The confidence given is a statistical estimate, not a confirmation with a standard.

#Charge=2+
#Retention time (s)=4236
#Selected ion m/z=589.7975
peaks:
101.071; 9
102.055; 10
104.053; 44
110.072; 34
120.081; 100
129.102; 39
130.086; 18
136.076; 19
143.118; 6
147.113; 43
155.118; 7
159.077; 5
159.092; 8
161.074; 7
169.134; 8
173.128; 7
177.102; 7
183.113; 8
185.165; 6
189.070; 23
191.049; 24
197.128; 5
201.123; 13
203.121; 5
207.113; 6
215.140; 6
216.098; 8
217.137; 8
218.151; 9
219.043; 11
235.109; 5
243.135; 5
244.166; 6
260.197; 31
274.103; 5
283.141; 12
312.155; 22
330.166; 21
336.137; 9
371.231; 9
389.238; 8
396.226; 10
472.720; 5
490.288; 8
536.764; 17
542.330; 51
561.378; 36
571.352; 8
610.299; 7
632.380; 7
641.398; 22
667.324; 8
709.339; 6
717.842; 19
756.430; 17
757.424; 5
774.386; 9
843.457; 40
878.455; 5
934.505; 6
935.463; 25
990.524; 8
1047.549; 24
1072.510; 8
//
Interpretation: MGFSDVPNAIK (prob. 99%)
Theoretical neutral mass: 1177.5801 Da | Error: +0.3 ppm | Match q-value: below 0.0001 | Protein match: Protein unc-13 homolog C (Unc13c, Q8K0T7) | Neutral mass: 1177.580 Da
Ion assignments: 147.11 is y1 +K | 260.20 is y2 +I | 542.33 is y5 +PNA | 641.40 is y6 +V | 756.43 is y7 +D | 843.46 is y8 +S | 990.52 is y9 +F | 1047.55 is y10 +G | 189.07 is b2 +MG | 336.14 is b3 +F | 129.10 is y1-H2O | 130.09 is y1-NH3 | 161.07 is a2 | 169.13 is VP-CO internal | 197.13 is VP internal | 207.11 is FS-CO internal | 235.11 is FS internal | 283.14 is PNA internal | 312.16 is DVP internal | 396.23 is PNAI internal | 104.05 is M immonium | 120.08 is F immonium

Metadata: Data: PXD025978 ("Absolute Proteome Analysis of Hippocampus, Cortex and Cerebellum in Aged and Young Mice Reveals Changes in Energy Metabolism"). Source organism: Mus musculus. Recorded for this sample: strain: C57BL/10J; extract: SDS lysate, MED FASP LysC and trypsin digest. The peptides result from digestion with trypsin. How were the spectra acquired? On Q Exactive HF, using HCD.